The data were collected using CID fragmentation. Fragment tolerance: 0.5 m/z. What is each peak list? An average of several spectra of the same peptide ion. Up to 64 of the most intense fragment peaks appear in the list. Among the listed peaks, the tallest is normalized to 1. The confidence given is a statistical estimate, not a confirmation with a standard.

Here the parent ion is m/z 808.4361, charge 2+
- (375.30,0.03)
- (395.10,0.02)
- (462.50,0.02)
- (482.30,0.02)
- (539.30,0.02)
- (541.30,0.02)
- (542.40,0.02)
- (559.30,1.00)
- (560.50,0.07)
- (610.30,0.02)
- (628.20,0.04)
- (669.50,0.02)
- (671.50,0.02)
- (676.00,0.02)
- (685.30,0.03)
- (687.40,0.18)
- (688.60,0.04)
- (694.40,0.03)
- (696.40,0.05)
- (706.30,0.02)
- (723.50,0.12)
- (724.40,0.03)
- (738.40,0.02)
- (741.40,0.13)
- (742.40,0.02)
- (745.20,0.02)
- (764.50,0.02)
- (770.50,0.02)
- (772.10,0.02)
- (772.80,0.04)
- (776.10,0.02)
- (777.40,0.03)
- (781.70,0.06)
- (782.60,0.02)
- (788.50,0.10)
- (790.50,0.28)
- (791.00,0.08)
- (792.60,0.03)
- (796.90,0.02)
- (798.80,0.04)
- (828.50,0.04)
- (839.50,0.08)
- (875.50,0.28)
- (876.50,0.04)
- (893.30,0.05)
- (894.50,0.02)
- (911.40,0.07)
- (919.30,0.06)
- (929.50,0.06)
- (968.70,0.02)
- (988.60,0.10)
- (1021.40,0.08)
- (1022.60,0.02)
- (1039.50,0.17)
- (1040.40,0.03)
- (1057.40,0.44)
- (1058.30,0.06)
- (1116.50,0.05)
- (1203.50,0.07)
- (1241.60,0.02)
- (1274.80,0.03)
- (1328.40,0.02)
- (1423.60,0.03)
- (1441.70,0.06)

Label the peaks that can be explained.
y3 (375.30), y5 (559.30), y6 (687.40), y7 (788.50), y8 (875.50), y9 (988.60), y10 (1116.50), y11 (1203.50), y12 (1274.80), y13++ (694.40), b6 (628.20), b7 (741.40), b8 (828.50), b9 (929.50), b10 (1057.40), b12 (1241.60), b14 (1441.70), y5-H2O (541.30), y7-H2O (770.50), b5-H2O (482.30), b6-H2O (610.30), b7-H2O (723.50), b9-H2O (911.40), b10-H2O (1039.50), b14-H2O (1423.60), y6 isotope (688.60), b7 isotope (742.40), y8 isotope (876.50), b10 isotope (1058.30)

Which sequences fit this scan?
EVLASQLSTQPSSIR
Certainty: 0.99

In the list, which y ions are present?
y3, y5, y6, y7, y8, y9, y10, y11, y12 and y13.

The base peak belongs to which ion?
The peak at m/z 559.30 belongs to y5, i.e. the last 5 residues (PSSIR), charge 1+.

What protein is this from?
Uncharacterized ubiquitin-like protein C800.12c (SPBC800.12c, Q9HGL0), residues 87 to 101.

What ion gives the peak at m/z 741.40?
It is b7 at m/z 741.40: the first 7 residues (EVLASQL), charge 1+.